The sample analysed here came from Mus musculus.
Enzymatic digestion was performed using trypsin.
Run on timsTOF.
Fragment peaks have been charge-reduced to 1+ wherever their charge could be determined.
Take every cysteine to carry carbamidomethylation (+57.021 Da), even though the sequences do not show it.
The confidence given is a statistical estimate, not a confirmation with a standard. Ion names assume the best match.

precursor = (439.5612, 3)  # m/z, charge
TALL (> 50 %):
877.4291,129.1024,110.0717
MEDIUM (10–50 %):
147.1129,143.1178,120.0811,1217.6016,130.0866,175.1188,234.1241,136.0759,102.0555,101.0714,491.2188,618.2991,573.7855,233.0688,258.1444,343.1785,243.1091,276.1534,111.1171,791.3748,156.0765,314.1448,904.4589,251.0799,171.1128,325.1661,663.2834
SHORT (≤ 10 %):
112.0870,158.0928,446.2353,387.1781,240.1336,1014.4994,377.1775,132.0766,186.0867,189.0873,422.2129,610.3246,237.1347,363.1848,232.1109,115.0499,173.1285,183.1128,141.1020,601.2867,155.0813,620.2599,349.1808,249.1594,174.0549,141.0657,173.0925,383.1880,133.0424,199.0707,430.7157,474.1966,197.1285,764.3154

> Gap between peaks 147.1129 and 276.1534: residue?
The step is 129.0405; glutamate (E) has residue mass 129.0426 and matches it.

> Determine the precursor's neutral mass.
Applying (m/z − 1.00728) × 3 yields 1315.662 Da.

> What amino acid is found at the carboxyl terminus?
Lysine (K).

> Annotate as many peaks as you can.
* 147.1129 = y1
* 276.1534 = y2
* 663.2834 = y5
* 791.3748 = y6
* 904.4589 = y7
* 573.7855 = y9²⁺
* 1217.6016 = y10
* 171.1128 = b2
* 129.1024 = y1-H2O
* 130.0866 = y1-NH3
* 258.1444 = y2-H2O
* 143.1178 = a2
* 314.1448 = int. ANQ
* 101.0714 = imm Q
* 102.0555 = imm E

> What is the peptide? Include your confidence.
VANQIKEEEEK (99%)

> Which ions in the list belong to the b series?
b2.